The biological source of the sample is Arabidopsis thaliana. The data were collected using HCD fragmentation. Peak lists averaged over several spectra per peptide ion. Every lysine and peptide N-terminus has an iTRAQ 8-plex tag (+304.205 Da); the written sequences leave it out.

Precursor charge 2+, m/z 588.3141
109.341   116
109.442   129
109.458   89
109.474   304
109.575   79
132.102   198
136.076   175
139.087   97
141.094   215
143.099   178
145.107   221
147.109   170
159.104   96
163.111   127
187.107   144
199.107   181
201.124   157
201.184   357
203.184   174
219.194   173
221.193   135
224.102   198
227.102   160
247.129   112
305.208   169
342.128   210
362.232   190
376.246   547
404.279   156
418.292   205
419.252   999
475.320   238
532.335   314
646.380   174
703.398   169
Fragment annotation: 419.25 [b1] | 532.34 [b2] | 342.13 [int(PED)] | 132.10 [y1] | 646.38 [b3] | 305.21 [intact tag] | 703.40 [b4] | 247.13 [y2]
Proposed peptide: NINGPEDL (99%)
Modified residues: only the fixed ones
Calculated monoisotopic mass: 1174.6137 Da
Intensity explained: 32%
Bonds covered: 6 of 7
Source protein: UTP--glucose-1-phosphate uridylyltransferase 2 (UGP2, Q9M9P3)
Protein positions: 462-469
Residues the ladder does not order: P5-E6